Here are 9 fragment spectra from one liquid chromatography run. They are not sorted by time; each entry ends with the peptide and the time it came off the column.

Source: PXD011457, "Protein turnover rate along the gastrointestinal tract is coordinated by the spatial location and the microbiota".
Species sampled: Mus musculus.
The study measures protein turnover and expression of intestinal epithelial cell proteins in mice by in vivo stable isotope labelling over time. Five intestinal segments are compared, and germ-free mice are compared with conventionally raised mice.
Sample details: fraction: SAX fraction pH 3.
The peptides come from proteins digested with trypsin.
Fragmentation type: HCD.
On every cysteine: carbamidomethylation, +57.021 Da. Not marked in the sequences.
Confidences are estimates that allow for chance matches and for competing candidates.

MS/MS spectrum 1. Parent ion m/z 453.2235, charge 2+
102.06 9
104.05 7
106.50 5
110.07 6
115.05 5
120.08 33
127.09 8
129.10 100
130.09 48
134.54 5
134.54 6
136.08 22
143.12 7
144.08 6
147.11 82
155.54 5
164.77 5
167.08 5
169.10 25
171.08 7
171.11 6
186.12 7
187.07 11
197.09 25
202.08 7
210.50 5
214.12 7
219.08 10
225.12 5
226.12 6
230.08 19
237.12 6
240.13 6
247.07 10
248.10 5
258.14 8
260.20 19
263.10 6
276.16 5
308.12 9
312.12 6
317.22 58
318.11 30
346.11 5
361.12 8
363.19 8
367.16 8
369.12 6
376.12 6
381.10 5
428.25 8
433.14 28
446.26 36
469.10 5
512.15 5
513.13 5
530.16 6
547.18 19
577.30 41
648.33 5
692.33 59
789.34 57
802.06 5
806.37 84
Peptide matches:
#1 VNDMEGIK, firm
Ion assignments: 147.11 -> y1 | 260.20 -> y2 | 317.22 -> y3 | 446.26 -> y4 | 577.30 -> y5 | 692.33 -> y6 | 806.37 -> y7 | 214.12 -> b2 | 129.10 -> y1-H2O | 130.09 -> y1-NH3 | 428.25 -> y4-H2O | 789.34 -> y7-NH3 | 197.09 -> b2-NH3 | 312.12 -> b3-NH3 | 186.12 -> a2 | 143.12 -> internal GI-CO | 171.11 -> internal GI | 187.07 -> internal EG | 202.08 -> internal ND-CO | 219.08 -> internal DM-CO | 230.08 -> internal ND | 247.07 -> internal DM | 318.11 -> internal MEG | 361.12 -> internal NDM | 376.12 -> internal DME | 433.14 -> internal DMEG | 102.06 -> imm(E) | 104.05 -> imm(M)
Retention time: 13.2 min

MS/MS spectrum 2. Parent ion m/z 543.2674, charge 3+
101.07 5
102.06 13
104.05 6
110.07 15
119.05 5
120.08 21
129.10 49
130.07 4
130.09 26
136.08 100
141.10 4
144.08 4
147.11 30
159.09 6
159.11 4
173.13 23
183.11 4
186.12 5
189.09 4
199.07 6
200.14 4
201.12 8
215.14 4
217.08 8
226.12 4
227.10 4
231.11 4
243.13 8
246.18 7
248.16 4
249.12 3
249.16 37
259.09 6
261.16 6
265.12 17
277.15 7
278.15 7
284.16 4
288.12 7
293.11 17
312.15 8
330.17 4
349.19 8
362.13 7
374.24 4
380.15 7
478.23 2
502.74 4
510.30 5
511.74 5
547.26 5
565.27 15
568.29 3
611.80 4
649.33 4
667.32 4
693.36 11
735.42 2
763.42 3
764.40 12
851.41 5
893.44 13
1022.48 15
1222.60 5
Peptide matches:
#1 IYESIEEAKSEAMK, firm
Ion assignments: 147.11 -> y1 | 278.15 -> y2 | 349.19 -> y3 | 478.23 -> y4 | 565.27 -> y5 | 693.36 -> y6 | 764.40 -> y7 | 893.44 -> y8 | 1022.48 -> y9 | 511.74 -> y9++ | 568.29 -> y10++ | 1222.60 -> y11 | 611.80 -> y11++ | 277.15 -> b2 | 129.10 -> y1-H2O | 130.09 -> y1-NH3 | 547.26 -> y5-H2O | 502.74 -> y9-H2O++ | 249.16 -> a2 | 173.13 -> internal SI-CO | 183.11 -> internal SI-H2O | 189.09 -> internal ES-CO | 199.07 -> internal ES-H2O | 200.14 -> internal AK | 201.12 -> internal SI | 215.14 -> internal IE-CO | 217.08 -> internal ES | 243.13 -> internal IE | 259.09 -> internal EE | 265.12 -> internal YE-CO | 288.12 -> internal SEA | 293.11 -> internal YE | 312.15 -> internal ESI-H2O | 330.17 -> internal ESI | 362.13 -> internal YES-H2O | 380.15 -> internal YES | 102.06 -> imm(E) | 104.05 -> imm(M) | 136.08 -> imm(Y)
Retention time: 38.0 min

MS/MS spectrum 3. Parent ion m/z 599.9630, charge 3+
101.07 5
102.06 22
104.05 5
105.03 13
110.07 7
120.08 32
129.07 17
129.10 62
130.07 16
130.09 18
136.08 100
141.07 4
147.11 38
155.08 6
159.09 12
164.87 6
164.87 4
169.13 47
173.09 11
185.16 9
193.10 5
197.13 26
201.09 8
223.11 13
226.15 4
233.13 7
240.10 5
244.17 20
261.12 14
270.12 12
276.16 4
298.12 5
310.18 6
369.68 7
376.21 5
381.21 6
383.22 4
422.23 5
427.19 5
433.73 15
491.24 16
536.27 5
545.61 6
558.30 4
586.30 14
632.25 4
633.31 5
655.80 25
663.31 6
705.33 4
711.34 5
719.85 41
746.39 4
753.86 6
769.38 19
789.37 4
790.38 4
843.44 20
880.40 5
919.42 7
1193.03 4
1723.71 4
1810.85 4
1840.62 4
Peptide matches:
#1 YPVIQTDDDRERYK, firm
Ion assignments: 147.11 -> y1 | 310.18 -> y2 | 376.21 -> y5++ | 433.73 -> y6++ | 491.24 -> y7++ | 663.31 -> y10++ | 719.85 -> y11++ | 769.38 -> y12++ | 545.61 -> y13+++ | 261.12 -> b2 | 129.10 -> y1-H2O | 130.09 -> y1-NH3 | 711.34 -> y11-NH3++ | 233.13 -> a2 | 101.07 -> imm(Q) | 102.06 -> imm(E) | 136.08 -> imm(Y)
Likely interfering peptide: SRVNEFGESYEEQPK, charge 3, m/z 600.28; its peaks: 244.17 -> y2 | 586.30 -> b5 | 790.38 -> b7 | 880.40 -> y7 | 919.42 -> b8
Retention time: 25.8 min

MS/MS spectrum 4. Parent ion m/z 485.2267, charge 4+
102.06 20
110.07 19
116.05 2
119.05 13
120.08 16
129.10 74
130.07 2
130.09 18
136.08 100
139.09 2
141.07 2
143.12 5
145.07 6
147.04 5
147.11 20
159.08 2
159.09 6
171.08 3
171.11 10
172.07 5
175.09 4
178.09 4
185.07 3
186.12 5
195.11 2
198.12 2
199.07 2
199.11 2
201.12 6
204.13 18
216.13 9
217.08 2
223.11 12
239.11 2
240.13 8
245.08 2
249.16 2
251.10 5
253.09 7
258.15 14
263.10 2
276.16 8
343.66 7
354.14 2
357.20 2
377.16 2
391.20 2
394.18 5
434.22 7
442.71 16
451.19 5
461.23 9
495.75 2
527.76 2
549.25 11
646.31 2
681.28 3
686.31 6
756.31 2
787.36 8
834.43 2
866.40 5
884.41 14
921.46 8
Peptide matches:
#1 YSKFDENGLPTHDTEGK, firm
Ion assignments: 147.11 -> y1 | 204.13 -> y2 | 434.22 -> y4 | 549.25 -> y5 | 686.31 -> y6 | 343.66 -> y6++ | 787.36 -> y7 | 394.18 -> y7++ | 884.41 -> y8 | 442.71 -> y8++ | 527.76 -> y10++ | 251.10 -> b2 | 129.10 -> y1-H2O | 130.09 -> y1-NH3 | 186.12 -> y2-H2O | 866.40 -> y8-H2O | 377.16 -> b6-NH3++ | 223.11 -> a2 | 143.12 -> internal GL-CO | 171.11 -> internal GL | 172.07 -> internal NG | 198.12 -> internal SK-H2O | 199.07 -> internal DT-H2O | 199.11 -> internal PT | 216.13 -> internal SK | 217.08 -> internal DT | 239.11 -> internal TH | 245.08 -> internal DE | 253.09 -> internal HD | 263.10 -> internal FD | 354.14 -> internal THD | 391.20 -> internal KFD | 451.19 -> internal PTHD | 681.28 -> internal PTHDTE | 102.06 -> imm(E) | 110.07 -> imm(H) | 120.08 -> imm(F) | 136.08 -> imm(Y)
Retention time: 25.1 min

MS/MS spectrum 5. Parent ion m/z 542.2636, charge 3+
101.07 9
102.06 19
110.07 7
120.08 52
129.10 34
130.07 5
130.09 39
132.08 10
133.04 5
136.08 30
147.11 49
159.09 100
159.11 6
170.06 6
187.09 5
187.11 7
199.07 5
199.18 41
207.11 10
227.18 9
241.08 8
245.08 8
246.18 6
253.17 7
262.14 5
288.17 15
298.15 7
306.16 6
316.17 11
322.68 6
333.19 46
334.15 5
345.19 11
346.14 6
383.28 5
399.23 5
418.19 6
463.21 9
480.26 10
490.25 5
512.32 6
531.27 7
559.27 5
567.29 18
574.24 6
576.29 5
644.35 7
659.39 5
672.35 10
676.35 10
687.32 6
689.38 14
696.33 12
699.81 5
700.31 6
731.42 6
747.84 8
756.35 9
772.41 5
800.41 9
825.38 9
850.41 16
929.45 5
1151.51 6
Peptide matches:
#1 IIRECQEESFWK, firm
Ion assignments: 147.11 -> y1 | 333.19 -> y2 | 480.26 -> y3 | 567.29 -> y4 | 696.33 -> y5 | 825.38 -> y6 | 699.81 -> y10++ | 756.35 -> y11++ | 227.18 -> b2 | 383.28 -> b3 | 512.32 -> b4 | 672.35 -> b5 | 800.41 -> b6 | 929.45 -> b7 | 129.10 -> y1-H2O | 130.09 -> y1-NH3 | 316.17 -> y2-NH3 | 747.84 -> y11-NH3++ | 199.18 -> a2 | 644.35 -> a5 | 772.41 -> a6 | 306.16 -> internal FW-CO | 334.15 -> internal FW | 399.23 -> internal IRE | 559.27 -> internal IREC | 574.24 -> internal RECQ | 101.07 -> imm(Q) | 102.06 -> imm(E) | 120.08 -> imm(F) | 133.04 -> imm(C(cam)) | 159.09 -> imm(W) | 700.31 -> y10++ iso1
Retention time: 41.0 min

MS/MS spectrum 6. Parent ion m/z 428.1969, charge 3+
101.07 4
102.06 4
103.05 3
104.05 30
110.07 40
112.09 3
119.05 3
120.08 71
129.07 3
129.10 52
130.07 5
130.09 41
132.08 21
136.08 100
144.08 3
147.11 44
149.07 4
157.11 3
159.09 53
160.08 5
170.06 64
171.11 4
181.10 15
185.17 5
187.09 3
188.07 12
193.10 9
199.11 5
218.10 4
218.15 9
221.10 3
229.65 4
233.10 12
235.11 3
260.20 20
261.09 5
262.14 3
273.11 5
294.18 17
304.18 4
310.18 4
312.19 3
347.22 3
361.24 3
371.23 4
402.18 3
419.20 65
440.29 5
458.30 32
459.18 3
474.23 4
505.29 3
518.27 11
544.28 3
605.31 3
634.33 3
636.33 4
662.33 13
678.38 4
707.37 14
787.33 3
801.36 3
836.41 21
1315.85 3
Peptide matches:
#1 WMEEAMRMAK, firm
Ion assignments: 147.11 -> y1 | 218.15 -> y2 | 505.29 -> y4 | 636.33 -> y5 | 707.37 -> y6 | 836.41 -> y7 | 129.10 -> y1-H2O | 130.09 -> y1-NH3 | 474.23 -> y8-H2O++ | 459.18 -> b7-NH3++ | 102.06 -> imm(E) | 104.05 -> imm(M) | 112.09 -> imm(R-NH3) | 159.09 -> imm(W)
Retention time: 43.4 min

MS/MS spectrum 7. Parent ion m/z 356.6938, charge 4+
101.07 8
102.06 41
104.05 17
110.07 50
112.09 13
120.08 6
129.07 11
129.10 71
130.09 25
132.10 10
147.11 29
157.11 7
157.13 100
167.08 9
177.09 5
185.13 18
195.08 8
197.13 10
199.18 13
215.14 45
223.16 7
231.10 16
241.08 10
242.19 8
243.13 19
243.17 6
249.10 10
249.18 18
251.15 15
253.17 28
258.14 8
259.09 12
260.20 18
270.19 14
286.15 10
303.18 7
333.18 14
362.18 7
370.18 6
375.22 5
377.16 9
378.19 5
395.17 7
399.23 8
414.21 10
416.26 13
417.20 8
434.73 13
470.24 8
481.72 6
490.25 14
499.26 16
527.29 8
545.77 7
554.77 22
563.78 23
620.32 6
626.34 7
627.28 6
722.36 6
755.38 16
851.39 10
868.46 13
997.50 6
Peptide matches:
#1 ALLEEIERHGEK, firm
Ion assignments: 147.11 -> y1 | 333.18 -> y3 | 470.24 -> y4 | 626.34 -> y5 | 755.38 -> y6 | 378.19 -> y6++ | 868.46 -> y7 | 434.73 -> y7++ | 997.50 -> y8 | 499.26 -> y8++ | 563.78 -> y9++ | 620.32 -> y10++ | 185.13 -> b2 | 129.10 -> y1-H2O | 130.09 -> y1-NH3 | 258.14 -> y2-H2O | 490.25 -> y8-H2O++ | 554.77 -> y9-H2O++ | 157.13 -> a2 | 215.14 -> internal LE-CO | 231.10 -> internal EE-CO | 241.08 -> internal EE-H2O | 243.13 -> internal LE | 259.09 -> internal EE | 286.15 -> internal ER | 399.23 -> internal IER | 102.06 -> imm(E) | 110.07 -> imm(H) | 112.09 -> imm(R-NH3)
Retention time: 39.1 min

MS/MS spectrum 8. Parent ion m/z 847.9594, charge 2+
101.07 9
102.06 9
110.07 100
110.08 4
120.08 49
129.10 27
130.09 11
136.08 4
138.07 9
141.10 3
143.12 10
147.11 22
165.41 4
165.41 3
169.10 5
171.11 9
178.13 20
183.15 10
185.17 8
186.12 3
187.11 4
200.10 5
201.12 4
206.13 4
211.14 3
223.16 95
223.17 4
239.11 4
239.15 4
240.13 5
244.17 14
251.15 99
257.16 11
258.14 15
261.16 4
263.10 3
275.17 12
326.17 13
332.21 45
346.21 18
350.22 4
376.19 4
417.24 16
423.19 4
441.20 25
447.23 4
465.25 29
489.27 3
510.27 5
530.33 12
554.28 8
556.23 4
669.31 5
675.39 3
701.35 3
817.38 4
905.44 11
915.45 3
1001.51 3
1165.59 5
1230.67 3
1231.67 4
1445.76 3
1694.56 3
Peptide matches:
#1 HLVDPIDDIFLAAQK, firm
Ion assignments: 147.11 -> y1 | 275.17 -> y2 | 346.21 -> y3 | 417.24 -> y4 | 530.33 -> y5 | 1230.67 -> y11 | 251.15 -> b2 | 350.22 -> b3 | 465.25 -> b4 | 675.39 -> b6 | 905.44 -> b8 | 1165.59 -> b10 | 129.10 -> y1-H2O | 130.09 -> y1-NH3 | 257.16 -> y2-H2O | 258.14 -> y2-NH3 | 332.21 -> b3-H2O | 447.23 -> b4-H2O | 223.16 -> a2 | 183.15 -> internal PI-CO | 200.10 -> internal AQ | 211.14 -> internal PI | 261.16 -> internal IF | 326.17 -> internal DPI | 376.19 -> internal DIF | 441.20 -> internal DPID | 489.27 -> internal DIFL | 554.28 -> internal PIDDI | 701.35 -> internal PIDDIF | 101.07 -> imm(Q) | 110.07 -> imm(H) | 120.08 -> imm(F) | 1231.67 -> y11 iso1
Retention time: 100.5 min

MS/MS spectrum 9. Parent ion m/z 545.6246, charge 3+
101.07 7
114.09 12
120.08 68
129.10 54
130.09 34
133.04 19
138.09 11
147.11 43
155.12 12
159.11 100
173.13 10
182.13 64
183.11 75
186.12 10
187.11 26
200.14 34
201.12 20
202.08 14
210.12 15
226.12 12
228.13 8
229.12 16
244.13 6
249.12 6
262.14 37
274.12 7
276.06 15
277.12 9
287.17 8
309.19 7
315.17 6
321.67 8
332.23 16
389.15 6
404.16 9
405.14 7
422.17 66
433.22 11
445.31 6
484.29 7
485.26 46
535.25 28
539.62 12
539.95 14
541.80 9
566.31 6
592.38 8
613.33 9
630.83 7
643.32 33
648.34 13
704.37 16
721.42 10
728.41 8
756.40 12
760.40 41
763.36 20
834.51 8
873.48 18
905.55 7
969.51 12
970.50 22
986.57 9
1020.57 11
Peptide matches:
#1 QVFERLVDIICDK, firm
Ion assignments: 147.11 -> y1 | 262.14 -> y2 | 422.17 -> y3 | 535.25 -> y4 | 648.34 -> y5 | 763.36 -> y6 | 566.31 -> y9++ | 630.83 -> y10++ | 704.37 -> y11++ | 228.13 -> b2 | 129.10 -> y1-H2O | 130.09 -> y1-NH3 | 244.13 -> y2-H2O | 404.16 -> y3-H2O | 405.14 -> y3-NH3 | 210.12 -> b2-H2O | 643.32 -> b5-NH3 | 321.67 -> b5-H2O++ | 756.40 -> b6-NH3 | 969.51 -> b8-H2O | 970.50 -> b8-NH3 | 485.26 -> b8-H2O++ | 541.80 -> b9-H2O++ | 101.07 -> a1 | 200.14 -> a2 | 539.62 -> precursor-H2O+++ | 201.12 -> internal DI-CO | 229.12 -> internal DI | 249.12 -> internal FE-CO | 274.12 -> internal IC | 276.06 -> internal CD | 277.12 -> internal FE | 389.15 -> internal ICD | 433.22 -> internal FER | 484.29 -> internal RLVD | 120.08 -> imm(F) | 133.04 -> imm(C(cam)) | 539.95 -> precursor-H2O+++ iso1
Likely interfering peptide: SVISGGLDALEFIGKK, charge 3, m/z 545.31; its peaks: 187.11 -> b2 | 332.23 -> y3 | 445.31 -> y4 | 592.38 -> y5 | 721.42 -> y6 | 834.51 -> y7 | 905.55 -> y8 | 1020.57 -> y9
Retention time: 96.3 min